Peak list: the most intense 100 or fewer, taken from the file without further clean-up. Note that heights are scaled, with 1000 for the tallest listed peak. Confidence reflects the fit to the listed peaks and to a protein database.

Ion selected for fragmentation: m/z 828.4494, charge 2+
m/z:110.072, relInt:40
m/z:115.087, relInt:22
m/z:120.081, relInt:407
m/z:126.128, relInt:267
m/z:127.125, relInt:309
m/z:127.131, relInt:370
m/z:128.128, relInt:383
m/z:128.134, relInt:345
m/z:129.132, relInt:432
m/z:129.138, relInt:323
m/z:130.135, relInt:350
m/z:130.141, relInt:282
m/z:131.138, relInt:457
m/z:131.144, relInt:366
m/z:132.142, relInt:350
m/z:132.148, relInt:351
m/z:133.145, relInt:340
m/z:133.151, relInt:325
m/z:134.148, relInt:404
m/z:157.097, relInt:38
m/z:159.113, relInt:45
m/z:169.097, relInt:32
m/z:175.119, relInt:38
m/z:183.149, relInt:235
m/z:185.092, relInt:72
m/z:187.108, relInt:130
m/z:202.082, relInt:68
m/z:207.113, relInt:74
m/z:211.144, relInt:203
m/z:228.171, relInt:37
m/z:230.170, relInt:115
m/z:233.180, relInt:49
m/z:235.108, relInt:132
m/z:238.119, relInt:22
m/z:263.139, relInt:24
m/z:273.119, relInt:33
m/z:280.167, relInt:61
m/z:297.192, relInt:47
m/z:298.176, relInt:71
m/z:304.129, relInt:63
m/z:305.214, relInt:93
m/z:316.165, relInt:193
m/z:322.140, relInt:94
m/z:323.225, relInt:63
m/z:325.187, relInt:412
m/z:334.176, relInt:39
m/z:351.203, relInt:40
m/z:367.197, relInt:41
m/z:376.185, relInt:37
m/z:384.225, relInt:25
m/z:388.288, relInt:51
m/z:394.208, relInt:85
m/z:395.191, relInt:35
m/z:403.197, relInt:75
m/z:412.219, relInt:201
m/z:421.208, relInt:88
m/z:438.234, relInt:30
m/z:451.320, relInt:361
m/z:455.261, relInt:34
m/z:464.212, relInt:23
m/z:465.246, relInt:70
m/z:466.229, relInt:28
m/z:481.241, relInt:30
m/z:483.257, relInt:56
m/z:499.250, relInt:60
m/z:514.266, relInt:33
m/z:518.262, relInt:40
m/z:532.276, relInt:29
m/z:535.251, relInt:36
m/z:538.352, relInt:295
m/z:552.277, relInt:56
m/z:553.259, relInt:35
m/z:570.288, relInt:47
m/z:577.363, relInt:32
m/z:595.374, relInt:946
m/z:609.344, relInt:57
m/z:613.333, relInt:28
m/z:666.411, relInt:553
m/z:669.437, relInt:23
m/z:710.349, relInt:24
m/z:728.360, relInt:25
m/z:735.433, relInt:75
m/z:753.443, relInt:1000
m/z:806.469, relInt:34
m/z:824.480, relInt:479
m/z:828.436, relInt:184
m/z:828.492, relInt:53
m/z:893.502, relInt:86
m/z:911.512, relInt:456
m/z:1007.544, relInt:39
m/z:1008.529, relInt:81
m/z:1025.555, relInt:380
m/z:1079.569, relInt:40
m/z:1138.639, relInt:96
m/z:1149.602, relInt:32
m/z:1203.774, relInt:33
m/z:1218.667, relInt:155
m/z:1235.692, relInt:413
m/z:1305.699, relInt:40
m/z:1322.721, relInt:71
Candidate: VSFSPLNSASAGSK[+304.2071], 0.99
Monoisotopic mass: 1654.8851 Da
Cleavages seen: 12 of 13
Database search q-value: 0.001
Taxon: Python bivittatus
Order not fixed by the main ion series: V1-S2
Fragment assignments: immonium F 120.081; tag reporter 126.128; tag reporter 127.125; tag reporter 127.131; tag reporter 128.128; tag reporter 128.134; tag reporter 129.132; tag reporter 129.138; tag reporter 130.135; tag reporter 130.141; tag reporter 131.138; tag reporter 131.144; tag reporter 132.142; tag reporter 132.148; tag reporter 133.145; tag reporter 133.151; tag reporter 134.148; SP-CO internal 157.097; a2 159.113; b2-H2O 169.097; PL-CO internal 183.149; SP internal 185.092; b2 187.108; NS internal 202.082; SF-CO internal 207.113; PL internal 211.144; SF internal 235.108; NSA internal 273.119; SPL-H2O internal 280.167; SPL internal 298.176; SFS-H2O internal 304.129; cleaved tag 305.214; b3-H2O 316.165; SFS internal 322.140; PLN internal 325.187; b3 334.176; b4-H2O 403.197; SPLN internal 412.219; b4 421.208; y1 451.320; PLNSA internal 483.257; b5 518.262; y2 538.352; PLNSAS internal 570.288; y3-H2O 577.363; y3 595.374; y10-H2O 2+ 609.344; b6-H2O 613.333; y4 666.411; b7-NH3 728.360; y5-H2O 735.433; y5 753.443; y6-H2O 806.469; y6 824.480; y7-H2O 893.502; y7 911.512; y8-H2O 1007.544; y8-NH3 1008.529; y8 1025.555; y9 1138.639; y10-NH3 1218.667; y10 1235.692; y11-NH3 1305.699; y11 1322.721

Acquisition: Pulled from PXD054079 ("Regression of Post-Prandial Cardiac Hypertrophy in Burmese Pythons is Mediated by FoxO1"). The origin of the sample is Python bivittatus. Sample details: material: heart ventricle tissue; mixed: pooled feeding timepoints (TMT multiplex). Peptides were generated by digestion with trypsin. Spectra were acquired on Q Exactive HF-X. Charge deconvolution was applied to those fragments whose charge was readable.